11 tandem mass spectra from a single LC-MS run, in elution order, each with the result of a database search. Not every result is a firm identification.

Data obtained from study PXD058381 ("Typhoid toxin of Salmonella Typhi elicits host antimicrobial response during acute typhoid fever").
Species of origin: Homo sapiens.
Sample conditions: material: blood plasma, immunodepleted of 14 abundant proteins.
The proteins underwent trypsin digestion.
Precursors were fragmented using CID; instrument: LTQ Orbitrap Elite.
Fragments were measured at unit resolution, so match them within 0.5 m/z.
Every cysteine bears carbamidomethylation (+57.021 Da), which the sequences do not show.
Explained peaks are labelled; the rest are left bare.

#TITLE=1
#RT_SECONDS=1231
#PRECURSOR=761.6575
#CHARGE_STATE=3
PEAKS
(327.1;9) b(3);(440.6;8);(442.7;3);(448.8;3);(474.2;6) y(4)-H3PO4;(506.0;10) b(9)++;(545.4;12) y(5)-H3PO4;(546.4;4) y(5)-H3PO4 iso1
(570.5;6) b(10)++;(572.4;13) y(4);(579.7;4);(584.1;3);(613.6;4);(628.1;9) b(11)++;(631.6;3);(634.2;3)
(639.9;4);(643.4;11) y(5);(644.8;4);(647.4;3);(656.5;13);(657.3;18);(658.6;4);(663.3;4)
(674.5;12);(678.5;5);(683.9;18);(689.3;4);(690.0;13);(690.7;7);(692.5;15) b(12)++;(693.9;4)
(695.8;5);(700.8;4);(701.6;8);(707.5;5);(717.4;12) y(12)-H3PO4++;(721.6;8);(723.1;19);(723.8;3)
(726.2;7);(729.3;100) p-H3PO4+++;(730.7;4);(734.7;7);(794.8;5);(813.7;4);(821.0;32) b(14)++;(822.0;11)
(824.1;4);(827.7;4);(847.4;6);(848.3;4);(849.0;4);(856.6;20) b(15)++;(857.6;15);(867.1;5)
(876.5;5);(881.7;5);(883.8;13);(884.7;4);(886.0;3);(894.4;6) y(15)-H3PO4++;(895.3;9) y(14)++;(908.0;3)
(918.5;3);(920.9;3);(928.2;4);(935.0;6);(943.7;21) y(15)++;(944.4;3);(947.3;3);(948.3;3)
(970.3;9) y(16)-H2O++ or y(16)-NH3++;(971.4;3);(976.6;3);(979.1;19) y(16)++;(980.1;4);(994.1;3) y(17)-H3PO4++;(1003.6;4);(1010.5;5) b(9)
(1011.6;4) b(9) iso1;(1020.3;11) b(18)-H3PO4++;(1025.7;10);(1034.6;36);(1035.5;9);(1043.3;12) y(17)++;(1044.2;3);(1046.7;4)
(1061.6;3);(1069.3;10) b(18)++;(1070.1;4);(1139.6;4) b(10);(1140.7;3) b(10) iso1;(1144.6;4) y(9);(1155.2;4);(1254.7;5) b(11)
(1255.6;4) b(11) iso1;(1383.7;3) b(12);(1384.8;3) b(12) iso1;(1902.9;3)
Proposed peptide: VVQAPKEEEEDEQEAS(+79.97)EEK
Estimated probability: 0.90
PTMs: phosphorylation on S16 | Theoretical neutral mass: 2281.9475 Da | Error: +1.4 ppm | Order taken from the database: K6-E9, Q13-E14, S16-E18

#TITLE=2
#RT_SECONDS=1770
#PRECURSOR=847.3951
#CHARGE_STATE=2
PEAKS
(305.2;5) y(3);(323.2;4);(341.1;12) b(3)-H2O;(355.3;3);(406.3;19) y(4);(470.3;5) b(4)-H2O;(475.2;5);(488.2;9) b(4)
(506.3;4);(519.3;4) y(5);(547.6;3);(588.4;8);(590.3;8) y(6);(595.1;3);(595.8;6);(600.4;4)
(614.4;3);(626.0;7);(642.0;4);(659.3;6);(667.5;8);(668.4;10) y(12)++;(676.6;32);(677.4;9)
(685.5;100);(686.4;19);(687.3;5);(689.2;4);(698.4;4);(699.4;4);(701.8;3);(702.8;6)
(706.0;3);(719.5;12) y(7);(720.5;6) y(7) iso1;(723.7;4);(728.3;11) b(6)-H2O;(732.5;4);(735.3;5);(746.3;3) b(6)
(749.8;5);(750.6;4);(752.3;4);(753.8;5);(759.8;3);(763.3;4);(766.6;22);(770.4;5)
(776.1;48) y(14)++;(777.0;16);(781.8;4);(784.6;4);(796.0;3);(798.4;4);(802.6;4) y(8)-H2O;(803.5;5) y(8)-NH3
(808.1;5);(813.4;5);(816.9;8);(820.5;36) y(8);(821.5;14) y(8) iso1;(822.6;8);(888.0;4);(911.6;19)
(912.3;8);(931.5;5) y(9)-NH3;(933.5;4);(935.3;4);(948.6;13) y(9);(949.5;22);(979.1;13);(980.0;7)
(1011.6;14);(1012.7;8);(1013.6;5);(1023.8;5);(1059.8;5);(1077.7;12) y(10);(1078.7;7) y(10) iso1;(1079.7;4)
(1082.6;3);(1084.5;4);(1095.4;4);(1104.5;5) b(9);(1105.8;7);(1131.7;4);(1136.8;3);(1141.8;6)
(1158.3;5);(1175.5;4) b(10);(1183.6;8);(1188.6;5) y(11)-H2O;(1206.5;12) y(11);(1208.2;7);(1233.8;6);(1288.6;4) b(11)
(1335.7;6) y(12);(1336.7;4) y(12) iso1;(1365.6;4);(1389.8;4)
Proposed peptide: (+27.99)-DSQEEEKTEALTSAK
Estimated probability: 0.80

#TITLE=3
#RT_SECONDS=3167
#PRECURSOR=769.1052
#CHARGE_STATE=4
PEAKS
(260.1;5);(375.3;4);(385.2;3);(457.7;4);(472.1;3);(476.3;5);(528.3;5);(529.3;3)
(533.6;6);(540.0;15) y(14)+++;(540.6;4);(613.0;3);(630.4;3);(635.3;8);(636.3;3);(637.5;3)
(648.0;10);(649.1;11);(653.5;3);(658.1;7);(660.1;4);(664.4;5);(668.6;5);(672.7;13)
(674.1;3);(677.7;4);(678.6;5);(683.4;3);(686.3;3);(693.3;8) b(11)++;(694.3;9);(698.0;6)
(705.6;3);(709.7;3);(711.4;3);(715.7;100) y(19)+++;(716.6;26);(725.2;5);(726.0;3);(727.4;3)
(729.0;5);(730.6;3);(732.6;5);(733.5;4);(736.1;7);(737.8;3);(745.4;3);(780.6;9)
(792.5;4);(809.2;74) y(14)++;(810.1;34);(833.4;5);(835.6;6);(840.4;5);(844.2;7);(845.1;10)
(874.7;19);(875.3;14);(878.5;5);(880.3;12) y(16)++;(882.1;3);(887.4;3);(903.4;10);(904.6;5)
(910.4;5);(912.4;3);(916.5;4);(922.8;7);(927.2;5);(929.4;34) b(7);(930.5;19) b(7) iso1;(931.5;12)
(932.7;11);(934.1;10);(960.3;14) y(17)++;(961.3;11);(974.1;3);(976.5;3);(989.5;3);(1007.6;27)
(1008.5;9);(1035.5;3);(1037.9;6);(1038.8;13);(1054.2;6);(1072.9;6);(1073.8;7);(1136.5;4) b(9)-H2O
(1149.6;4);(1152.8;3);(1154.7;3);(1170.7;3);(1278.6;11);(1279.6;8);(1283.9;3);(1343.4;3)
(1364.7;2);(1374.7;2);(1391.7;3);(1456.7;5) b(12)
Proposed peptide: LYDYCDVPQCAAPSFDCGKPQVEPKK via the M+1 peak
Estimated probability: 0.90
PTMs: only the fixed ones | Theoretical neutral mass: 3071.3827 Da | Order taken from the database: L1-V7, P8-Q9, P13-K26

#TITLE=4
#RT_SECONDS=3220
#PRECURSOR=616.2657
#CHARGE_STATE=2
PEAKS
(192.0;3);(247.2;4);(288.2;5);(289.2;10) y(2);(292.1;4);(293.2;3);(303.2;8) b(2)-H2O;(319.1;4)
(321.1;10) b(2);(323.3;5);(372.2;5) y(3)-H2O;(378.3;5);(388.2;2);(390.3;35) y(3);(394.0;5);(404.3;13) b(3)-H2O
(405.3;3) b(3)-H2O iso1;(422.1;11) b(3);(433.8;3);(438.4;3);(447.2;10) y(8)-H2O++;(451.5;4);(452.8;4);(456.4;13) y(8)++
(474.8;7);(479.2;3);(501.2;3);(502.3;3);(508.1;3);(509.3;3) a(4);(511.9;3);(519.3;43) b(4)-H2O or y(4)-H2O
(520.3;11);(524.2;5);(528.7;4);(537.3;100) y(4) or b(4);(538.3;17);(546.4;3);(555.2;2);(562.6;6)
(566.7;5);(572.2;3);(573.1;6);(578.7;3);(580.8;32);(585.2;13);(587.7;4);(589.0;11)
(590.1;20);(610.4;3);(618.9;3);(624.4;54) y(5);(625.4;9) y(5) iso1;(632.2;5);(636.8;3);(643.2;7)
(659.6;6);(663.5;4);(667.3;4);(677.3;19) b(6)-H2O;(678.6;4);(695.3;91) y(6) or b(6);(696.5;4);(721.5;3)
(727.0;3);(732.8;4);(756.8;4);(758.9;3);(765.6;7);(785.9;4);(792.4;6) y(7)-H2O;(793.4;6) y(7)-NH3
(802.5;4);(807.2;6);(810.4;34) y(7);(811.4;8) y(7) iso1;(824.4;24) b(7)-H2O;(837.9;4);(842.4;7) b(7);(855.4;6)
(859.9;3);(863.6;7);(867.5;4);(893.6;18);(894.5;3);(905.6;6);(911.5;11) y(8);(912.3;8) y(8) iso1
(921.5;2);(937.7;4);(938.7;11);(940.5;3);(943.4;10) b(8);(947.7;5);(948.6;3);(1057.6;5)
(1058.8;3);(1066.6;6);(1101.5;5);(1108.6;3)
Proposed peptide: (+27.99)-EYTDASFTNR
Estimated probability: 0.85
PTMs: formylation on the N-terminus | Theoretical neutral mass: 1230.5153 Da | Error: +1.3 ppm | Order taken from the database: E1-Y2, D4-A5, S6-F7, N9-R10

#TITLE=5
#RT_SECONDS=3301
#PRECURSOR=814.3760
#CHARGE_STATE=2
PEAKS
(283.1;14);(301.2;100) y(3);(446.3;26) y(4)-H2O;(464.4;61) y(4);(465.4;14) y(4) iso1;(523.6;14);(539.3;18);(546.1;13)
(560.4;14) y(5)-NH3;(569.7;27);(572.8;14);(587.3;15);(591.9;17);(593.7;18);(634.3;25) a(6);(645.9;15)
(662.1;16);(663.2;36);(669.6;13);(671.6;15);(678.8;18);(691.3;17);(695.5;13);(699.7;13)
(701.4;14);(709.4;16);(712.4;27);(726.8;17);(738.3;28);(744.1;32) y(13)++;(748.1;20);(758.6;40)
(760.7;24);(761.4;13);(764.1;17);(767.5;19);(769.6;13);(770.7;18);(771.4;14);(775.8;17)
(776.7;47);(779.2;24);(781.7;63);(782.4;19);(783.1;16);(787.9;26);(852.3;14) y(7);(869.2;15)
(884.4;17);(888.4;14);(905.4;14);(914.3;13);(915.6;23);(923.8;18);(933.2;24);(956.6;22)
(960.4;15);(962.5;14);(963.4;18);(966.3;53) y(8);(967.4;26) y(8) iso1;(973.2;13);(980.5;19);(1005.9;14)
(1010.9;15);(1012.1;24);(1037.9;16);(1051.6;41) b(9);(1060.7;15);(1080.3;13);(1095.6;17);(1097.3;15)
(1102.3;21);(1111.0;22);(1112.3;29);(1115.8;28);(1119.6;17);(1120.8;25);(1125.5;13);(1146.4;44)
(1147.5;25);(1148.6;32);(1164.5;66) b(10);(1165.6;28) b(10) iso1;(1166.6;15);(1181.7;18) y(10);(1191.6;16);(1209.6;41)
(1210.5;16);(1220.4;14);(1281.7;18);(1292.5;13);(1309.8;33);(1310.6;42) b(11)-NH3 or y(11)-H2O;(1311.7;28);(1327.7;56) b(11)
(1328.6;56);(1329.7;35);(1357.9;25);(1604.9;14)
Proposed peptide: (+27.99)-IASFSQNCDIYPGK
Estimated probability: 0.80
Alternatives: IASFS(+27.99)QNCDIYPGK [0.05]
The fragments leave the site open.

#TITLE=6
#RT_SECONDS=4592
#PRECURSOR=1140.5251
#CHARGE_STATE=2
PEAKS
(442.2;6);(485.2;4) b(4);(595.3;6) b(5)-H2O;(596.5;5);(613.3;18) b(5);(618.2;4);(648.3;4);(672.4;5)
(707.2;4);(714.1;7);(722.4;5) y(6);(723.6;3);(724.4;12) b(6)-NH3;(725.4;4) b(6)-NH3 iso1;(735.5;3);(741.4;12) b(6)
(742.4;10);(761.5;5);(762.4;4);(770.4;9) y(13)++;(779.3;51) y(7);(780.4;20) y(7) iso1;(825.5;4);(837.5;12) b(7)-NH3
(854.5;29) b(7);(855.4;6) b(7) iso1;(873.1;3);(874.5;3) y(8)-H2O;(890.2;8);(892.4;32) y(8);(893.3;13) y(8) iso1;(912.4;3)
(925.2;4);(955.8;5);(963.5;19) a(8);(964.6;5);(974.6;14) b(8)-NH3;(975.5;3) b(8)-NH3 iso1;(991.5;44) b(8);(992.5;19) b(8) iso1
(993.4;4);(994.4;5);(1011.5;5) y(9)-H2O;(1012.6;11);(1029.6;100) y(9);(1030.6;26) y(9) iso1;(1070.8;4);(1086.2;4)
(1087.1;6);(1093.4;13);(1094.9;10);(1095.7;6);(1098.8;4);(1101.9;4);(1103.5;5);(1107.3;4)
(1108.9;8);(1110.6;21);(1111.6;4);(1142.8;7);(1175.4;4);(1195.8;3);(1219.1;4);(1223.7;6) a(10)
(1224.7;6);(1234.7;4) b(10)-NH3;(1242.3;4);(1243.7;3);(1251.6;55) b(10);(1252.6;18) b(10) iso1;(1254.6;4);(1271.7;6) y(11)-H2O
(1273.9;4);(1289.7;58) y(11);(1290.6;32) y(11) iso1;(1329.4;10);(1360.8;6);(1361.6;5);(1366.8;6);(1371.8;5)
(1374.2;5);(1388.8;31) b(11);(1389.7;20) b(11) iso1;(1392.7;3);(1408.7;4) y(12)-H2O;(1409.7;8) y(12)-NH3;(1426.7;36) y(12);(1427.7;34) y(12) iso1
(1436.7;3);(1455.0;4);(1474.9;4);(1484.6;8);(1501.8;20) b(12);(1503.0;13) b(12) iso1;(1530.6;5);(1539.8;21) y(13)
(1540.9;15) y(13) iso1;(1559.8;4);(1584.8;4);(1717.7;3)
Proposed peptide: CLN(-17.03)NQQLHFLHIGSCQDGR
Estimated probability: 0.35
Alternatives: CLNNQ(-17.03)QLHFLHIGSCQDGR [0.20]; CLNN(-17.03)QQLHFLHIGSCQDGR [0.15]
The fragments leave the site open.

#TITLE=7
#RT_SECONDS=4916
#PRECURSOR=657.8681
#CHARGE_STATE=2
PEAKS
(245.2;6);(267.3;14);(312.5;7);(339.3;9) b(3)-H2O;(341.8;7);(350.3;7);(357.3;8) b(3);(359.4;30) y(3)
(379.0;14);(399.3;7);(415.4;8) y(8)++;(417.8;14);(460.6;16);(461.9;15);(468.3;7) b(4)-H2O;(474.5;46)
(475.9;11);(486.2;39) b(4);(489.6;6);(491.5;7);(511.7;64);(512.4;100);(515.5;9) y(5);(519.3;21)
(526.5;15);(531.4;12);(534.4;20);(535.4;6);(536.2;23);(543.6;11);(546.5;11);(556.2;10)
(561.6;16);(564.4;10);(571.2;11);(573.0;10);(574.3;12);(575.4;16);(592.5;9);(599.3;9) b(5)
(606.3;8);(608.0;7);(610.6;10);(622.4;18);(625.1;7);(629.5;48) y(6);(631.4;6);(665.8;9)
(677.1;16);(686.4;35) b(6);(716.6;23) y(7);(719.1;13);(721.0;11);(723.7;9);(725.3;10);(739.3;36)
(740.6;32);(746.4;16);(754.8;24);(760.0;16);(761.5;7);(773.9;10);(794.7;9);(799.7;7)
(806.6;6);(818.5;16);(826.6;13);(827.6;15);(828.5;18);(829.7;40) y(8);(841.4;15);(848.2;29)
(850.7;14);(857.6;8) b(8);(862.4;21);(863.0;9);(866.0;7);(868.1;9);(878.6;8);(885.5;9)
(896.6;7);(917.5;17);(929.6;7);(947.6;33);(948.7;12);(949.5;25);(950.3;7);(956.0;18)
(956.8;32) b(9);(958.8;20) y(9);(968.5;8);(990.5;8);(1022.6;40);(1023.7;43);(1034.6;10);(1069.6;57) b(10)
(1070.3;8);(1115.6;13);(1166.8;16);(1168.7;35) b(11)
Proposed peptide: (+27.99)-NTLELSNGVIVK
Estimated probability: 0.90
PTMs: formylation on the N-terminus | Theoretical neutral mass: 1313.7191 Da | Error: +2.0 ppm | Order taken from the database: N1-L3

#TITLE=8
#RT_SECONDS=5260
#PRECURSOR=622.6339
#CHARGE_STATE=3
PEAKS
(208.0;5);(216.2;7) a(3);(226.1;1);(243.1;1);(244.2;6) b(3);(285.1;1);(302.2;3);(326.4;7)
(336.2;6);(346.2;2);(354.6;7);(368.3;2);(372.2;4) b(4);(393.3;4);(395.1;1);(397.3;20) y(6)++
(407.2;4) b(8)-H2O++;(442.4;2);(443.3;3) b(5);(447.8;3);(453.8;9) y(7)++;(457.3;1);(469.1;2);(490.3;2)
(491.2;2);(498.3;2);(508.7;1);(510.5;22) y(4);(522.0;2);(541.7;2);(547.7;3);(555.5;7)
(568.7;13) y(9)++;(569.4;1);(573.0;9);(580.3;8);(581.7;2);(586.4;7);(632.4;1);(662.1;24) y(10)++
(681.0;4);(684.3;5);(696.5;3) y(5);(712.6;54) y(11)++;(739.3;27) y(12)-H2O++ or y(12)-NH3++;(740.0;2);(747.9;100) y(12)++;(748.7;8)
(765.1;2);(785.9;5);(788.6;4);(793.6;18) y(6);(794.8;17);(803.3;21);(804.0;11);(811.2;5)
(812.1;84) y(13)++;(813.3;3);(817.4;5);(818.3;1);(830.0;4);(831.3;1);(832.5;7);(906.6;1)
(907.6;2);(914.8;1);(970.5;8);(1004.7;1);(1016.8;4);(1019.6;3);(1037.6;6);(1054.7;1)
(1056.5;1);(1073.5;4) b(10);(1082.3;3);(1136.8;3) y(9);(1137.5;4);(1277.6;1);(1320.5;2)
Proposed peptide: (+27.99)-SGAQATWTELPWPHEK
Estimated probability: 0.80
Alternatives: S(+27.99)GAQATWTELPWPHEK [0.05]
The fragments leave the site open.

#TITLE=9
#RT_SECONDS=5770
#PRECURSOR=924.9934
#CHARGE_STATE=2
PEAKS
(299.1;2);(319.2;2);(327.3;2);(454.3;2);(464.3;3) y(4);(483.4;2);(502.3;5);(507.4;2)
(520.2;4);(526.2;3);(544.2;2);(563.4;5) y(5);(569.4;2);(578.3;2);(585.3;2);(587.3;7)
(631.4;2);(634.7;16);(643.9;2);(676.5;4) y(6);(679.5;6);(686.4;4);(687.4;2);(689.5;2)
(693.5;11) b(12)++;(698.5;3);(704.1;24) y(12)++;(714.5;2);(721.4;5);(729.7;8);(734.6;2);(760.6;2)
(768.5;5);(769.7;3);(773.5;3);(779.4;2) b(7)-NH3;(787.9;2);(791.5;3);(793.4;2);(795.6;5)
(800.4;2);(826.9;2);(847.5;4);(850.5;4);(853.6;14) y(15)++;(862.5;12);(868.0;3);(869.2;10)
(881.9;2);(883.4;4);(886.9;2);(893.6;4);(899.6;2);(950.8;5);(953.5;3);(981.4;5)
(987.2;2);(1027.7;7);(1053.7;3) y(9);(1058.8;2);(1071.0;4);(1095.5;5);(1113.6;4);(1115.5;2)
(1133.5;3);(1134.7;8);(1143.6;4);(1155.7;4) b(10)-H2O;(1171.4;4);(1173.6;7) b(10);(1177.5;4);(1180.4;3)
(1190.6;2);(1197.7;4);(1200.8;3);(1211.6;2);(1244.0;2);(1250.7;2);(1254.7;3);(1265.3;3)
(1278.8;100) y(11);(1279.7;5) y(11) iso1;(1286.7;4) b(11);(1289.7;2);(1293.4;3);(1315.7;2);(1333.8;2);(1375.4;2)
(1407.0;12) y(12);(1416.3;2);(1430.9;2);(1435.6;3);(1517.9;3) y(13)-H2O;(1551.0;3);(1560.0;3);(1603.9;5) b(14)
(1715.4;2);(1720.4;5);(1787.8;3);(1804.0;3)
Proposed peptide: (+27.99)-DAVEKPQEFTIVAFVK
Estimated probability: 0.85
PTMs: formylation on the N-terminus | Theoretical neutral mass: 1847.9669 Da | Error: +2.9 ppm | Order taken from the database: A2-E4, P6-Q7, E8-T10, A13-F14, V15-K16

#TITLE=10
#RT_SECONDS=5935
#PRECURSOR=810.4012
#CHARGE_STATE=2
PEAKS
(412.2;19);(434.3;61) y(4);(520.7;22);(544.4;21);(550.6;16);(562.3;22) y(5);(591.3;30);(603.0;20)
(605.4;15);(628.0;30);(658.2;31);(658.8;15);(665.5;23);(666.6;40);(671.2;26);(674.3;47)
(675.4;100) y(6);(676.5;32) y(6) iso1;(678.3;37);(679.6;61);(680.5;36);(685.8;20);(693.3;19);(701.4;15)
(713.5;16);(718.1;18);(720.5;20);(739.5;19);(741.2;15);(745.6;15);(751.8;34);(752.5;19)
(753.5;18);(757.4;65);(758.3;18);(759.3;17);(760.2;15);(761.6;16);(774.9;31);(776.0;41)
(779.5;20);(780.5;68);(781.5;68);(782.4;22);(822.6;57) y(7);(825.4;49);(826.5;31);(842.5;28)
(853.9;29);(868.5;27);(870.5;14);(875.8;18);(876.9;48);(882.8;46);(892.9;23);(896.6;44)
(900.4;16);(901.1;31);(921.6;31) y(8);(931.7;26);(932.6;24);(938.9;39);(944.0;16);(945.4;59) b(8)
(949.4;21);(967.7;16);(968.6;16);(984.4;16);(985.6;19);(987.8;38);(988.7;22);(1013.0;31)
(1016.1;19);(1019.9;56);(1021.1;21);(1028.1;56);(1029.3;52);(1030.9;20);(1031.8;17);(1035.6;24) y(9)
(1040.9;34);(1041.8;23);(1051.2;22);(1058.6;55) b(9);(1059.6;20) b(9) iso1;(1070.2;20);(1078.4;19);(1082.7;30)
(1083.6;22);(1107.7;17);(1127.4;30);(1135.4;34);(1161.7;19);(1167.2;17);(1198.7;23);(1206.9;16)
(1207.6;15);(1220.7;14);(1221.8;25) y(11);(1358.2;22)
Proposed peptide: (+27.99)-LEQGENVFLQATDK
Estimated probability: 0.80

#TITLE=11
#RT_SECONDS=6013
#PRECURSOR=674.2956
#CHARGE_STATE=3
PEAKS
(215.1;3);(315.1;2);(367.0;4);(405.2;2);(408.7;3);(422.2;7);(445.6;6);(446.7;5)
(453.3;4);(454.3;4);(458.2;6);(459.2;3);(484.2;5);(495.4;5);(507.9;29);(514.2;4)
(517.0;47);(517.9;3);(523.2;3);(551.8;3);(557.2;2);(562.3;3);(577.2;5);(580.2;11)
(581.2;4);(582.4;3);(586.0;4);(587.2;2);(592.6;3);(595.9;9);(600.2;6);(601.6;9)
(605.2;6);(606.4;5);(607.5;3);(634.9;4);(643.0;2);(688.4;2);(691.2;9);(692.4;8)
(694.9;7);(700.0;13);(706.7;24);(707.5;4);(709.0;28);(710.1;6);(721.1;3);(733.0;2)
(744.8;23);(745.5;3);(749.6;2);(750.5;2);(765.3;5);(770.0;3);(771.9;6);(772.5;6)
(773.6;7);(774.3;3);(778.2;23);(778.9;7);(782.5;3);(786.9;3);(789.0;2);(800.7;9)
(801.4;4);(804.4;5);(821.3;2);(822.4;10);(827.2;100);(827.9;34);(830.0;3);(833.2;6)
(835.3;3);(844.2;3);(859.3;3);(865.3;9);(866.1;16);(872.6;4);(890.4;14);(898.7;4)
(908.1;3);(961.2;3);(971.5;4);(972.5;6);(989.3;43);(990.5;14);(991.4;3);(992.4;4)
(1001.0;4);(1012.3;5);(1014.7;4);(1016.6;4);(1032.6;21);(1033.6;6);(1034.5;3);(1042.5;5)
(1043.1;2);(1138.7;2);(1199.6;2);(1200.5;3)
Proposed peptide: no confident match